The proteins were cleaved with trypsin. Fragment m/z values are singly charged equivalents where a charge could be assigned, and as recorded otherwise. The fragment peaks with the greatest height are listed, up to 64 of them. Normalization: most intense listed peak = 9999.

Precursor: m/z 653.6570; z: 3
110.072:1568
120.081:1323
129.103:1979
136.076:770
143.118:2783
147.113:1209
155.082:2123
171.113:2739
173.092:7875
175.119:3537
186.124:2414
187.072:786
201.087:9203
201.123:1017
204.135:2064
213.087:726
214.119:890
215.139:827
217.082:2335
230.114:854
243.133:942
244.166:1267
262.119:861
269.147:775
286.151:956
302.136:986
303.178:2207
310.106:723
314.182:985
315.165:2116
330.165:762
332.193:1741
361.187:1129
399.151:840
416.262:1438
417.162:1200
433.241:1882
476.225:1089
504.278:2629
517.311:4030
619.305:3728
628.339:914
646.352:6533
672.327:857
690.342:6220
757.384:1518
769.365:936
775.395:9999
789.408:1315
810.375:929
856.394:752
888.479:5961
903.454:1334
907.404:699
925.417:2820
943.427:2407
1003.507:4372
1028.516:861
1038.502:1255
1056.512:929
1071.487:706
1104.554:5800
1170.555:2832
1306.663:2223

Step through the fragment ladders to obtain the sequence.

Converting the precursor at m/z 653.6570 (3+) to neutral mass gives 1957.949 Da.

y series, read from the C-terminus, beginning at water plus a proton (19.018):
y1 147.113: +128.095 = K
y2 204.135: +57.022 = G
y3 332.193: +128.058 = Q
y4 433.241: +101.048 = T
y5 504.278: +71.037 = A
y6 619.305: +115.027 = D
y7 690.342: +71.037 = A
y8 789.408: +99.066 = V
y9 903.454: +114.046 = N
Beyond the last y ion, up to the whole peptide (MH+): 1055.50 = a gap, not read here

b ions in order from the N-terminus, measured from a proton (1.007):
b2 171.113: +170.106 = tentatively A + V, or G + L/I, order unknown
b3 361.187: +190.074 = W(+3.99)
b? 769.365: +408.178 = a gap, not read here
b? 856.394: +87.029 = S
b? 943.427: +87.033 = S
b? 1056.512: +113.085 = L/I
b? 1170.555: +114.043 = N

Partial sequence: (170.106 Da)W(kyn)(408.178 Da)SSLNVADATQGK. I and L are not distinguished.

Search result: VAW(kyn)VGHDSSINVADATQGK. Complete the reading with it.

170.106 Da is VA, whose residues add up to 170.106.
408.178 Da is VGHD, whose residues add up to 408.176.
The peptide's calculated mass is 1957.949 Da.

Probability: 0.90
Labelled peaks:
- 110.072: immonium H
- 129.103: y1-H2O
- 143.118: a2
- 147.113: y1
- 171.113: b2
- 186.124: y2-H2O
- 204.135: y2
- 314.182: y3-H2O
- 315.165: y3-NH3
- 332.193: y3
- 361.187: b3
- 433.241: y4
- 504.278: y5
- 619.305: y6
- 672.327: y7-H2O
- 690.342: y7
- 769.365: b7
- 789.408: y8
- 856.394: b8
- 903.454: y9
- 925.417: b9-H2O
- 943.427: b9
- 1028.516: a10
- 1038.502: b10-H2O
- 1056.512: b10
- 1170.555: b11